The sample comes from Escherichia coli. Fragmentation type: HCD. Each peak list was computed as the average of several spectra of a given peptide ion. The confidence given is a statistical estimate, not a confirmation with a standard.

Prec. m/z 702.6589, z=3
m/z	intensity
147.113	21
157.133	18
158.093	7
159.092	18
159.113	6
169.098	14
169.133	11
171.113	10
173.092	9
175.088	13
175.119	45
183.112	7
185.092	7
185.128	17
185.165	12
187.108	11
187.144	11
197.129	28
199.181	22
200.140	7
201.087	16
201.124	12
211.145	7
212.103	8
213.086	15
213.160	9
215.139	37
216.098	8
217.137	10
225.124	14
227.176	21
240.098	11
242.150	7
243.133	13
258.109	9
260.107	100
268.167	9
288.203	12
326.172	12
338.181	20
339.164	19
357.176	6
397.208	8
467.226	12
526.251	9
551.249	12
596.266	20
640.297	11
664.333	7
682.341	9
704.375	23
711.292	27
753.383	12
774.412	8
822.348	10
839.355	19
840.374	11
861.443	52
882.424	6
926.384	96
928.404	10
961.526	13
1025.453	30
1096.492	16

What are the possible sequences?
EINPDLAEQAVSQDEEYR
How sure: 99%

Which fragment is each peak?
926.384: y7+, 175.119: y1+, 215.139: a2+, 1025.453: y8+, 711.292: y5+, 338.181: y2+, 596.266: y4+, 839.355: y6+, 339.164: b3-H2O+, 157.133: internal-LA-CO, 185.128: internal-LA, 1096.492: y9+, 201.087: internal-AE, 213.086: internal-PD, 169.098: internal-VS-H2O, 225.124: b2-H2O+, 243.133: b2+, 326.172: internal-PDL, 753.383: b7+, 467.226: y3+, 551.249: b5-H2O+, 240.098: internal-EQ-H2O, 187.108: internal-VS, 171.113: internal-AV, 682.341: b6+, 526.251: internal-PDLAE, 173.092: internal-AE-CO, 258.109: internal-EQ, 216.098: internal-SQ, 212.103: internal-NP, 397.208: internal-PDLA, 185.092: internal-PD-CO, 664.333: b6-H2O+, 158.093: y1-NH3+, 159.113: internal-VS-CO, 357.176: b3+, 882.424: b8+

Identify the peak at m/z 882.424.
The peak at m/z 882.424 is b8+: the first 8 residues (EINPDLAE), charge 1+.

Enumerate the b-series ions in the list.
b2, b3, b6, b7 and b8.

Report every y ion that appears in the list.
y1, y2, y3, y4, y5, y6, y7, y8 and y9.